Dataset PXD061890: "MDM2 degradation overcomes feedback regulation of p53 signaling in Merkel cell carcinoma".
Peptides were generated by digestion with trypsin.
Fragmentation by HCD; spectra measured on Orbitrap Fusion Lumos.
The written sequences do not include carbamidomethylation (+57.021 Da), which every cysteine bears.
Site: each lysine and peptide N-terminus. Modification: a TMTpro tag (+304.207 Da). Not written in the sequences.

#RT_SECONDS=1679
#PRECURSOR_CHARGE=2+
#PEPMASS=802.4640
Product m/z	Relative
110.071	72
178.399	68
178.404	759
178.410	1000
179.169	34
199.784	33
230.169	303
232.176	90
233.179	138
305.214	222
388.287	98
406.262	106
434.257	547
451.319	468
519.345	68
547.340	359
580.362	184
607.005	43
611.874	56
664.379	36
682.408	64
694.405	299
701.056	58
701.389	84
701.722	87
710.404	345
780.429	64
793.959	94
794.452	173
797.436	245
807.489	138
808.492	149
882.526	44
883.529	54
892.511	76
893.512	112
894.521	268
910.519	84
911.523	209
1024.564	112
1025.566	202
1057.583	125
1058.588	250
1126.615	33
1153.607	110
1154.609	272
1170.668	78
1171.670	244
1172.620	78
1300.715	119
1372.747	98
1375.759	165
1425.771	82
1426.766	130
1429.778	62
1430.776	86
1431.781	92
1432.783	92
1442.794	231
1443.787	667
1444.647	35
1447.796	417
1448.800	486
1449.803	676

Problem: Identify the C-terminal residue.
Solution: Lysine, K.

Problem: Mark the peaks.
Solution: 451.319: y1 +K | 580.362: y2 +E | 694.405: y3 +N | 807.489: y4 +L | 894.521: y5 +S | 1057.583: y6 +Y | 1170.668: y7 +L | 434.257: b1 +E | 547.340: b2 +L | 710.404: b3 +Y | 797.436: b4 +S | 910.519: b5 +L | 1024.564: b6 +N | 1153.607: b7 +E | 892.511: b5-H2O | 406.262: a1 | 519.345: a2 | 682.408: a3 | 882.526: a5 | 305.214: whole tag

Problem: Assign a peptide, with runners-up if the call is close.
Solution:
* ELYSLNEK (prob. 99%)